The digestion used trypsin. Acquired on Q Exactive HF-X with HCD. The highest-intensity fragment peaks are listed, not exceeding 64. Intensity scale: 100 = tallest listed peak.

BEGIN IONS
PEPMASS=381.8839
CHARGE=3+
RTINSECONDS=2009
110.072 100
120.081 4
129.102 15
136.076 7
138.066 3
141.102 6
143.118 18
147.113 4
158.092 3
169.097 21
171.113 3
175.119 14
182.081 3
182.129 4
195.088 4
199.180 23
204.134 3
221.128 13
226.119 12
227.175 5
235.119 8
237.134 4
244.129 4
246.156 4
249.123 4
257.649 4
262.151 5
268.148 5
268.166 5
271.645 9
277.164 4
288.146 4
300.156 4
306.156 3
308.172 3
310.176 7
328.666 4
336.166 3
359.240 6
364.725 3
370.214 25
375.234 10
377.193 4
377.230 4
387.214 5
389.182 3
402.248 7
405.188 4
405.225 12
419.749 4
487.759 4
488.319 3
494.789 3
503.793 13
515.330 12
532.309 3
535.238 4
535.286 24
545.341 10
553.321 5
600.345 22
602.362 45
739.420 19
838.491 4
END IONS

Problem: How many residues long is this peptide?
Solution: It contains 11 residues.

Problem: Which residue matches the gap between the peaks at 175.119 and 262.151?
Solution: Measured gap 87.032 versus residue mass 87.032: a match to serine (S).

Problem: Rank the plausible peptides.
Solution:
1. HPAVHGGILSR (prob. 0.99)

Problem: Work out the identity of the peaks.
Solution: y1 175.119; y2 262.151; y3 375.234; y4 488.319; y5 545.341; y6 602.362; y7 739.420; y7++ 370.214; y8 838.491; y8++ 419.749; y10++ 503.793; b2 235.119; b3 306.156; b4 405.225; b5++ 271.645; b6++ 300.156; b7++ 328.666; y1-NH3 158.092; y10-H2O++ 494.789; b3-H2O 288.146; b4-H2O 387.214; a4 377.230; int(PA-CO) 141.102; int(AV-CO) 143.118; int(PA) 169.097; int(AV) 171.113; int(HG) 195.088; int(IL-CO) 199.180; int(IL) 227.175; int(VH) 237.134; int(PAV) 268.166; int(AVH) 308.172; imm(H) 110.072

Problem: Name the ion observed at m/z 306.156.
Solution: The annotation at m/z 306.156 is b3, which stands for the first 3 residues (HPA), charge 1+.

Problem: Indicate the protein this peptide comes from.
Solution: Aicarft impchase bienzyme (ADE10, A0A0F7SIV7), residues 72 to 82.

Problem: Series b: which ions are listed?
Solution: b2, b3, b4, b5, b6 and b7.

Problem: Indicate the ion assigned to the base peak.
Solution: You are looking at imm(H) at m/z 110.072, which corresponds to the immonium ion of histidine.